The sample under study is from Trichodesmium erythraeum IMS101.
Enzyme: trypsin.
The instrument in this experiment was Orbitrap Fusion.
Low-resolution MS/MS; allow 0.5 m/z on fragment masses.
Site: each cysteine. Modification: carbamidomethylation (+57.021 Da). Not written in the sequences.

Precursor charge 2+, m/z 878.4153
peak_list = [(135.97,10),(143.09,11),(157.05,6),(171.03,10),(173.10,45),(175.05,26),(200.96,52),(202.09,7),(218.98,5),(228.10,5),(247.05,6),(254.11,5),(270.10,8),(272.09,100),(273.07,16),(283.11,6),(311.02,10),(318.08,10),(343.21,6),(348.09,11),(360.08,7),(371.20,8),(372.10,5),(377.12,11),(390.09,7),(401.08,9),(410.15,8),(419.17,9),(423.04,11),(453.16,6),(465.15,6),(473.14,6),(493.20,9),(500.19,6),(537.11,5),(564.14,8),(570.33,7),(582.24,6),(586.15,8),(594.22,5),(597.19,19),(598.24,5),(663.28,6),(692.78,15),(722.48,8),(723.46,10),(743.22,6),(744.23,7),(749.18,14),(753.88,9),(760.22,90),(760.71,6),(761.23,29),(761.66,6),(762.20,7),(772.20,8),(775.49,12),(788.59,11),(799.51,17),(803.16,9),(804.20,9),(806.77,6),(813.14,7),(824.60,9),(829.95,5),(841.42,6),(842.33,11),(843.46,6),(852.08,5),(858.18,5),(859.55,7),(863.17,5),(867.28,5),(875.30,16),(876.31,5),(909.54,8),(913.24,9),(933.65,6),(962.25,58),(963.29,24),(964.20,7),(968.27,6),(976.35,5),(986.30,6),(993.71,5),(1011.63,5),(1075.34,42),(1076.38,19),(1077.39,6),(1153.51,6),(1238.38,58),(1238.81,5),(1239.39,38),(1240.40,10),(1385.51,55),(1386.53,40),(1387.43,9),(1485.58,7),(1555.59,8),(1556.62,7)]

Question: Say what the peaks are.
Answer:
mz,ion
135.97,immonium Y
157.05,y1-H2O
173.10,a2
175.05,y1
200.96,b2
254.11,b3-H2O
272.09,b3
343.21,a4
360.08,y3-NH3
371.20,b4
377.12,y3
500.19,b5-H2O
597.19,y5
598.24,y5 isotope
663.28,b6-H2O
743.22,y6-NH3
760.22,y6
858.18,y7-NH3
875.30,y7
876.31,y7 isotope
962.25,y8
963.29,y8 isotope
1075.34,y9
1076.38,y9 isotope
1238.38,y10
1385.51,y11
1386.53,y11 isotope
1555.59,y13
1556.62,y13 isotope

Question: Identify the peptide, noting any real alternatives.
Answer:
* TVAVFYISDYGYSDR - firm